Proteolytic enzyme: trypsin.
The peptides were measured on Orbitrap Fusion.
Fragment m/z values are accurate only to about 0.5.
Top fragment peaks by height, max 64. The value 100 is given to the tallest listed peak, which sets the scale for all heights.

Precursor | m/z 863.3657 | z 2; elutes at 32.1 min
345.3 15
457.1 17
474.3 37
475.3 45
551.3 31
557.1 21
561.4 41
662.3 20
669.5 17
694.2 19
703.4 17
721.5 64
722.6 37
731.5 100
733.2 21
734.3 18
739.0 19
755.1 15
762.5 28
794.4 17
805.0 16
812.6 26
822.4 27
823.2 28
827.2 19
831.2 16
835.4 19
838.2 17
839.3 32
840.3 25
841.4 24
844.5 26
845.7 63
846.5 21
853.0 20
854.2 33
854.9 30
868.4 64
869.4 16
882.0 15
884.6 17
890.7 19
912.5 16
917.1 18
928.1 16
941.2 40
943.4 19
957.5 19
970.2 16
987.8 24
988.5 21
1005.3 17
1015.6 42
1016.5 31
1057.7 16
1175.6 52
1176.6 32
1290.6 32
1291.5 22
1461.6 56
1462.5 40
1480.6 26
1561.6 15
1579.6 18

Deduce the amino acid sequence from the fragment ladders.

The precursor appears at m/z 863.3657 with charge 2+; its neutral mass is 1724.717 Da.

y series, read from the C-terminus, starting from water plus a proton (19.018):
y? 345.3: +326.3 = possibly Y + Y
y? 474.3: +129.0 = E
y? 561.4: +87.1 = S
y? 721.5: +160.1 = C(+57.02)
y? 868.4: +146.9 = F
y? 1015.6: +147.2 = F
y? 1175.6: +160.0 = C(+57.02)
y? 1290.6: +115.0 = D
y? 1461.6: +171.0 = maybe G + N; order not shown
From the last y ion to the intact peptide (MH+): 264.1 = maybe T + Y; order not shown

In the b series, reading runs from the N-terminus and begins at a proton (1.007):
b? 551.3: +550.3 = an unassigned stretch
b? 1480.6: +929.3 = an unassigned stretch
b? 1579.6: +99.0 = V
Interval from the last b ion to the full peptide (MH+ less H2O): 128.1 = K/Q

The complement of y 345.3 lies 99.2 from b 1480.6: V

These steps get as far as [264.1][171.0]DC(cam)FFC(cam)SEVV(K/Q), leaving the gaps open.

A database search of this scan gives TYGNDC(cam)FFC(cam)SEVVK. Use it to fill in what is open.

Gap 264.1 -> TY (264.111)
Gap 171.0 -> GN (171.064)
Peptide mass: 1724.717 Da (calculated).

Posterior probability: 99%
Fragment assignments:
* 345.3 = y3
* 474.3 = y4
* 551.3 = b5
* 561.4 = y5
* 694.2 = b6-NH3
* 721.5 = y6
* 722.6 = y6 isotope
* 731.5 = y12++
* 854.2 = prec-H2O++
* 868.4 = y7
* 869.4 = y7 isotope
* 1015.6 = y8
* 1016.5 = y8 isotope
* 1175.6 = y9
* 1176.6 = y9 isotope
* 1290.6 = y10
* 1291.5 = y10 isotope
* 1461.6 = y12
* 1462.5 = y12 isotope
* 1480.6 = b12
* 1561.6 = b13-H2O
* 1579.6 = b13